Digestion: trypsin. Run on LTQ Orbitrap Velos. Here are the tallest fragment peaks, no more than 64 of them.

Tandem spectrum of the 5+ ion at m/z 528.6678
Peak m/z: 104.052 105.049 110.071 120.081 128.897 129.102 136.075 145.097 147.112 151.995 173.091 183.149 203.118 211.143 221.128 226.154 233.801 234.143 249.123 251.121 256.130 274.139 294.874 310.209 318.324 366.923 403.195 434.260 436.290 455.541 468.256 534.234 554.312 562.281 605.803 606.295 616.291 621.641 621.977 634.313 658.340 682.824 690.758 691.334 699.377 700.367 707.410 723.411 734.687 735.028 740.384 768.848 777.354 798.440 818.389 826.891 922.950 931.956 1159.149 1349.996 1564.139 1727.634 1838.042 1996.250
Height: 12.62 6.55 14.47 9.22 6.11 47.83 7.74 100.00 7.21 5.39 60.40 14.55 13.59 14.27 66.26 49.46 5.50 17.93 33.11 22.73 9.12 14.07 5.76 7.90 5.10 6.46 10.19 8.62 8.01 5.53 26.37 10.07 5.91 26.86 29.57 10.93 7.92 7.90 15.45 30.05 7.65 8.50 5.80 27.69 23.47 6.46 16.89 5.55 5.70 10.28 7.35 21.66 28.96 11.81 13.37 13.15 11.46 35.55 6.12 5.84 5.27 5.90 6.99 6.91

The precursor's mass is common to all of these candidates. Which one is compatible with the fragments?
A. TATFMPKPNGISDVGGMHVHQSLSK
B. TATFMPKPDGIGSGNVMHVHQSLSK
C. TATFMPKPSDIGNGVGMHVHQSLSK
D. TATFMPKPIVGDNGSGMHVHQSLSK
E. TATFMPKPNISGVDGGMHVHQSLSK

Which one? D, TATFMPKPIVGDNGSGMHVHQSLSK. For the b and y ions, the match counts are 13 for A, 12 for B, 13 for C, 17 for D and 13 for E.

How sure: confident
Peak assignments:
m/z 104.052: M immonium
m/z 110.071: H immonium
m/z 120.081: F immonium
m/z 129.102: y1-H2O
m/z 145.097: a2
m/z 147.112: y1
m/z 173.091: b2
m/z 183.149: internal PI-CO
m/z 211.143: internal PI
m/z 221.128: internal TF-CO
m/z 226.154: internal PK
m/z 233.801: y6+++
m/z 234.143: y2
m/z 249.123: internal TF
m/z 256.130: b3-H2O
m/z 274.139: b3
m/z 310.209: internal PIV
m/z 403.195: b4-H2O
m/z 434.260: y4
m/z 436.290: internal PKPI
m/z 468.256: y8++
m/z 534.234: b5-H2O
m/z 562.281: y10++
m/z 605.803: y11++
m/z 621.641: y18+++
m/z 621.977: y18+++ iso1
m/z 634.313: y12++
m/z 682.824: y13-NH3++
m/z 691.334: y13++
m/z 699.377: y6
m/z 768.848: y15-NH3++
m/z 777.354: y15++
m/z 798.440: y7
m/z 818.389: y16-NH3++
m/z 826.891: y16++
m/z 922.950: y18-H2O++
m/z 931.956: y18++